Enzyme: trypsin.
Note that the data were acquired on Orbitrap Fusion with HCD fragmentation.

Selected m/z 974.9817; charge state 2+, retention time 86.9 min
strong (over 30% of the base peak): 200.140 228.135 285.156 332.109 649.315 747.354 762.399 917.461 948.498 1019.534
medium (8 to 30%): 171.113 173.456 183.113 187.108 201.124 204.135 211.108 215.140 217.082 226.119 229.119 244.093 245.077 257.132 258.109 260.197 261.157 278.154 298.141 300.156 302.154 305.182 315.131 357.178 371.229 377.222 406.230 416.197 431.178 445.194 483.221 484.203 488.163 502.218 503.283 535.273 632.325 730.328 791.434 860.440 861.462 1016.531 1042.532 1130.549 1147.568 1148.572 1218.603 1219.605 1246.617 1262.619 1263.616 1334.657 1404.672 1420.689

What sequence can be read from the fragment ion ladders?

For precursor m/z 974.9817 and charge 2+: neutral mass 1947.949 Da.

y series from the C-terminal end, starting value H2O + H+ (19.018):
y2 204.135: +185.117 = perhaps G + K (order unknown)
y3 305.182: +101.047 = T
y4 406.230: +101.048 = T
y5 535.273: +129.043 = E
y6 649.315: +114.042 = N
y7 762.399: +113.084 = L/I
y8 861.462: +99.063 = V
y9 948.498: +87.036 = S
y10 1019.534: +71.036 = A
y11 1148.572: +129.038 = E
y12 1262.619: +114.047 = N
y14 1420.689: +158.070 = perhaps A + S, or G + T (order unknown)
Between the last y ion and the whole peptide (MH+): 528.27 = an open gap

For the b series, read from the N-terminus and start from a proton (1.007):
b2 228.135: +227.128 = perhaps A + R, or L/I + N, or Q + V (order unknown)
b3 285.156: +57.021 = G
b4 416.197: +131.041 = M

b 416.197 plus y 1420.689 differs from the neutral mass plus two protons by 113.08 = L/I

Sequence with mass gaps: [227.128]GML[158.070]NEASVLNETT[185.117]. L is written for L/I.

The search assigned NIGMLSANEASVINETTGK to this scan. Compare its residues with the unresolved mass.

227.128 = NI (calculated 227.127)
158.070 = SA (calculated 158.069)
185.117 = GK (calculated 185.116)
The peptide's calculated mass is 1947.957 Da.

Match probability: 90%
Interpreted peaks: {"b2": 228.135, "b3": 285.156, "a2": 200.140, "y6": 649.315, "y7": 762.399, "y9": 948.498, "y10": 1019.534, "int NE": 244.093, "y4": 406.230, "y14": 1420.689, "int IG": 171.113, "y11": 1148.572, "y3": 305.182, "int INE": 357.178, "b4": 416.197, "int LS": 201.124, "int IGM": 302.154, "y12 13C": 1263.616, "y2-NH3": 187.108, "y8": 861.462, "y12": 1262.619, "y2": 204.135, "y5": 535.273, "int ANE": 315.131, "b2-NH3": 211.108, "int ASVI": 371.229, "int LS-H2O": 183.113}